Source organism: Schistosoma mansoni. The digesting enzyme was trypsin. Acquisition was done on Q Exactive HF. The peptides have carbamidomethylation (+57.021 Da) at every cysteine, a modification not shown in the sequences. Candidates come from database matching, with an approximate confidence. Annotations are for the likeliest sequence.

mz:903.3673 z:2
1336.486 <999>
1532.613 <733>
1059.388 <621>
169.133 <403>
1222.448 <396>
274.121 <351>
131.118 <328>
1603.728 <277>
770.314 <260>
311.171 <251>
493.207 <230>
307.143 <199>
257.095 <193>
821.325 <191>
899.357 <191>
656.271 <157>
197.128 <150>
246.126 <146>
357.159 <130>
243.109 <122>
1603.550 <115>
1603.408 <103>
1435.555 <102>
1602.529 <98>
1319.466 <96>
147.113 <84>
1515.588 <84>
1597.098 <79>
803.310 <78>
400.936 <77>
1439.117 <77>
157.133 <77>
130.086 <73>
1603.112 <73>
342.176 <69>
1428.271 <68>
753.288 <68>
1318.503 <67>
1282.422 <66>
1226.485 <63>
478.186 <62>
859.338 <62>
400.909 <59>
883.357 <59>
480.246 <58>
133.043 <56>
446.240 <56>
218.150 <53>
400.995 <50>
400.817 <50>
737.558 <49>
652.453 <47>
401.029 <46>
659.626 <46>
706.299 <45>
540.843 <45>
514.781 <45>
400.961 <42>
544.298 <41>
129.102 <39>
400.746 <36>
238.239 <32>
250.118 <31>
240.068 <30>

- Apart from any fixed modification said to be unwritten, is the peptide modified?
  Negative.

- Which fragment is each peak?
    147.11 y_1 +K
  307.14 y_2 +C
  493.21 y_4 +GE
  656.27 y_5 +Y
  770.31 y_6 +N
  899.36 y_7 +E
  1059.39 y_8 +C
  1222.45 y_9 +Y
  1336.49 y_10 +N
  1435.56 y_11 +V
  1532.61 y_12 +P
  274.12 b_2 +IC
  129.10 y_1-18
  130.09 y_1-17
  753.29 y_6-17
  1319.47 y_10-17
  1515.59 y_12-17
  246.13 a_2
  169.13 int. PV-28
  197.13 int. PV
  311.17 int. PVN
  357.16 int. CPV
  133.04 immonium C(cam)

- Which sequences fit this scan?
  1. ICPVNYCENYGECK | firm, 99%